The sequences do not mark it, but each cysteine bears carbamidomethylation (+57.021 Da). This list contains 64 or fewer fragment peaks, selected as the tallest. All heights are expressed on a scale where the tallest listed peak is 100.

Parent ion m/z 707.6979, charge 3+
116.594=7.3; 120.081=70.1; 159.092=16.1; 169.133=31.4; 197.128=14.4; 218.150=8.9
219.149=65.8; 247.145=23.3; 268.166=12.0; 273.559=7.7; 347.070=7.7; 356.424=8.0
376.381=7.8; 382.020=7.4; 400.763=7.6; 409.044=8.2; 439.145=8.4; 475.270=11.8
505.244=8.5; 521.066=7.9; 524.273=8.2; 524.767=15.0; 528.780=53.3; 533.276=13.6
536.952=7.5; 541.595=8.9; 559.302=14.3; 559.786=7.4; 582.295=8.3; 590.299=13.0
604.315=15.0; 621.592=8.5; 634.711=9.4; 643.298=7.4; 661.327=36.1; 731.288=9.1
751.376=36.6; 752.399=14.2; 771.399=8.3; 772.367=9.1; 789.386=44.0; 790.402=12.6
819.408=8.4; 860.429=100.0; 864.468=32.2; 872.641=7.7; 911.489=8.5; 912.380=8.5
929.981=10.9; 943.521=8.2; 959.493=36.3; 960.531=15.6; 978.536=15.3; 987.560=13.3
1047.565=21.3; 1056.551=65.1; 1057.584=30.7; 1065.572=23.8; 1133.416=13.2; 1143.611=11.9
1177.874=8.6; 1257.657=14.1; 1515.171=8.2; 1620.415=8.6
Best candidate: FVDKNFINSPVAQADWAAK
Probability: 99%
Lower-ranked matches: none in contention
Elemental formula: C98H145N25O28
Mass error: +1.3 ppm
Explained intensity: 64%
Bonds covered: 12 of 18
From protein: Myosin-11 (MYH11, P35749)
Taxon: Homo sapiens
Observed mass: 2120.072 Da
Residues the ladder does not order: F1-V2, D3-N5, N8-S9, W16-A17, A18-K19
Identified fragments: imm F (120.081) | imm W (159.092) | int(PV-28) (169.133) | int(PV) (197.128) | y2 (218.150) | a2 (219.149) | b2 (247.145) | int(PVA) (268.166) | y4 (475.270) | int(DKNF) (505.244) | b9-18^2+ (524.273) | b9-17^2+ (524.767) | y10^2+ (528.780) | b9^2+ (533.276) | int(PVAQAD) (582.295) | y5 (590.299) | b5 (604.315) | y6 (661.327) | b6 (751.376) | y7-17 (772.367) | y7 (789.386) | y8 (860.429) | b7 (864.468) | y9 (959.493) | y10 (1056.551)

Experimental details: The origin of the sample is Homo sapiens. Fragment ions were generated by HCD.